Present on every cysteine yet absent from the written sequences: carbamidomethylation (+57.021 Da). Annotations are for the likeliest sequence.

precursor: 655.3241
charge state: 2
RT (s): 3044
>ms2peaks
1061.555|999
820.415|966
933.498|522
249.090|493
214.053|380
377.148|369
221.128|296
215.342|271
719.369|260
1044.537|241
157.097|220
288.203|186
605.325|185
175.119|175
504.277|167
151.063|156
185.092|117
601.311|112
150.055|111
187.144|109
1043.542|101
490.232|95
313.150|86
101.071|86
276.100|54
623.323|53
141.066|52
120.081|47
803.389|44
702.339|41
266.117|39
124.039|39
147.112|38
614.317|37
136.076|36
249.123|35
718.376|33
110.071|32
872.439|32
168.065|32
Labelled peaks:
y(1)+ 175.119
y(2)+ 288.203
y(4)+ 504.277
y(5)+ 605.325
y(6)+ 719.369
y(7)+ 820.415
y(8)+ 933.498
y(9)+ 1061.555
b(2)+ 249.090
b(3)+ 377.148
b(4)+ 490.232
y(6)-NH3+ 702.339
y(7)-NH3+ 803.389
y(9)-H2O+ 1043.542
y(9)-NH3+ 1044.537
b(2)-CH4SO+ 185.092
b(3)-CH4SO+ 313.150
prec-CH4SO++ 623.323
int. M[+15.9949]Q 276.100
imm Q 101.071
Peptide call: TM[+15.9949]QLTNTSELR
Match confidence: 0.99
Not ruled out: none in contention
Mods: oxidation on M2
Molecular formula: C52H92N16O21S
Calculated monoisotopic mass: 1308.6344 Da
Mass error: -0.5 ppm
Backbone bonds with an ion: 8 of 10
Measured neutral mass: 1308.634 Da
Stretches of unproven order: T1-M2, S8-E9

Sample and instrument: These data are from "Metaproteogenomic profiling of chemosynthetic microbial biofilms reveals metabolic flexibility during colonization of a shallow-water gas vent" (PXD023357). Recorded for this sample: organism: microbial mat metagenome (Epsilon- and Gammaproteobacteria); material: filamentous microbial biofilm; setting: shallow-water marine gas vent, about 3 m depth; extract: total protein, Laemmli buffer and urea, in-gel trypsin digest; method: label-free nanoLC-MS/MS, C18, Q Exactive HF, data-dependent acquisition. Proteins were proteolysed with trypsin.